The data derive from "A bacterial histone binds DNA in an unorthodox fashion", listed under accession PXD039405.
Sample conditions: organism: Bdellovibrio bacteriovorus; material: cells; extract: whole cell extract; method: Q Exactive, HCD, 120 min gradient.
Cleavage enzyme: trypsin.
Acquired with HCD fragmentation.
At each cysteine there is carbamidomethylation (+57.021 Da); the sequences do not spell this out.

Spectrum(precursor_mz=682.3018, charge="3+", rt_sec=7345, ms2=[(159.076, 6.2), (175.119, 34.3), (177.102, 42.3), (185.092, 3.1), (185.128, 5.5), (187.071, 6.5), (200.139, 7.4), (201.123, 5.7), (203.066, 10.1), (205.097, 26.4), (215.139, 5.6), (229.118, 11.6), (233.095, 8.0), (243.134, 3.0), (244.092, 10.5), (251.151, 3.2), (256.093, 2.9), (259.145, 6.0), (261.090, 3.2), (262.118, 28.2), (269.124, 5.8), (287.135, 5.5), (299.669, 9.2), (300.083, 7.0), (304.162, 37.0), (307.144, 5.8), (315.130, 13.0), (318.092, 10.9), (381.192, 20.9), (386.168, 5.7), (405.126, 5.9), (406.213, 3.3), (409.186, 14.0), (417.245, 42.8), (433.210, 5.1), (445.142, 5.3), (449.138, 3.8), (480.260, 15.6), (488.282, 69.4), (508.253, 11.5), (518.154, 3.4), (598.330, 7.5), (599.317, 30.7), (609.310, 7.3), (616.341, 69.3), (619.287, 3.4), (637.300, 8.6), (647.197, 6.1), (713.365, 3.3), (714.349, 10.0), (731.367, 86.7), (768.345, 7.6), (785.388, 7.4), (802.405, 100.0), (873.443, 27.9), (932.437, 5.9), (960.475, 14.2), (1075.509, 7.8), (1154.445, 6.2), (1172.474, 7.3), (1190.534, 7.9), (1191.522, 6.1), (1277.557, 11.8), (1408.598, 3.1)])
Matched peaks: [(175.119, "y1+ +R"), (304.162, "y2+ +E"), (417.245, "y3+ +I"), (488.282, "y4+ +A"), (616.341, "y5+ +Q"), (731.367, "y6+ +D"), (802.405, "y7+ +A"), (873.443, "y8+ +A"), (960.475, "y9+ +S"), (1075.509, "y10+ +D"), (1190.534, "y11+ +D"), (1277.557, "y12+ +S"), (1408.598, "y13+ +M"), (205.097, "b2+ +GF"), (262.118, "b3+ +G"), (409.186, "b4+ +F"), (508.253, "b5+ +V"), (637.300, "b6+ +E"), (768.345, "b7+ +M"), (287.135, "y2-NH3+"), (598.330, "y5-H2O+"), (599.317, "y5-NH3+"), (299.669, "y5-H2O++"), (713.365, "y6-H2O+"), (714.349, "y6-NH3+"), (619.287, "b6-H2O+"), (1154.445, "b11-H2O+"), (177.102, "a2+"), (381.192, "a4+"), (480.260, "a5+"), (159.076, "internal SA"), (185.128, "internal AI"), (187.071, "internal AD"), (201.123, "internal VE-CO"), (203.066, "internal SD"), (215.139, "internal IE-CO"), (229.118, "internal VE"), (233.095, "internal EM-CO"), (243.134, "internal IE"), (244.092, "internal DQ"), (261.090, "internal EM"), (300.083, "internal SDD-H2O"), (315.130, "internal ADQ"), (318.092, "internal SDD"), (386.168, "internal AADQ"), (405.126, "internal SDDS"), (433.210, "internal GFVE")]
Top candidate: GFGFVEMSDDSAADQAIER
Confidence: confident, 99%
Other possibilities: n/a
Elemental formula: C86H129N23O33S | Precursor error: -0.4 ppm | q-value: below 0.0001 | From protein: RNA-binding protein (B9G79_16620, A0A1Z3NCC2) | Protein positions: 45-63 | Protein's organism: Bdellovibrio bacteriovorus